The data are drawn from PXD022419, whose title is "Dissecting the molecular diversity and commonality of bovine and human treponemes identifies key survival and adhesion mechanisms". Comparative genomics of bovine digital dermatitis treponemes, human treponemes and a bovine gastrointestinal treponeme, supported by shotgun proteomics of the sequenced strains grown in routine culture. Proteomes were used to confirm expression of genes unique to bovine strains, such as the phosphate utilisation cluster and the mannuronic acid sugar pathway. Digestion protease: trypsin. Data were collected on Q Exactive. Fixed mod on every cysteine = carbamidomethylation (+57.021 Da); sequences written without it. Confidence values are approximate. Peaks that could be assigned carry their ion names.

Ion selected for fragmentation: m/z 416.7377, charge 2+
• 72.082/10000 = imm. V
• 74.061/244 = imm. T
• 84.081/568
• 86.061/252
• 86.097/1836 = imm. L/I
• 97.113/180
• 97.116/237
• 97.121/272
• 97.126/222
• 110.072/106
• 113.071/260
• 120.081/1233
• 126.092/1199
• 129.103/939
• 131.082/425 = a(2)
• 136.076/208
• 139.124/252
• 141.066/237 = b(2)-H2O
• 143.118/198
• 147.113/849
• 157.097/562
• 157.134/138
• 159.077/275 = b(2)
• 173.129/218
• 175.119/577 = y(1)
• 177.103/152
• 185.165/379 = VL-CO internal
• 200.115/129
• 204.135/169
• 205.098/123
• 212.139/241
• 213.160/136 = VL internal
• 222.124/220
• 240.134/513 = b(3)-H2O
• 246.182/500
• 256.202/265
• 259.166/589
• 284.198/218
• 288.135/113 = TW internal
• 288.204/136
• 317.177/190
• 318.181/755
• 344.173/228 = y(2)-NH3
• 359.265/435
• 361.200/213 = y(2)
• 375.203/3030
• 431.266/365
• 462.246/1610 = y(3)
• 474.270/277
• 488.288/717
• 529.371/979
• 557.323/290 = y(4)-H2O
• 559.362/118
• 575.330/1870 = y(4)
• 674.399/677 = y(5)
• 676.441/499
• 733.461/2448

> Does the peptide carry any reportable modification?
None.

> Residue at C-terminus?
Arginine, written R.

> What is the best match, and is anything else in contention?
GTVLTWR
Probability: 0.99
Looks chimeric with: VGGIFIVK/2 at m/z 416.77, with y(1) 147.113, b(2) 157.097, y(2) 246.182, y(3) 359.265, b(5) 474.270, y(6) 676.441, y(7) 733.461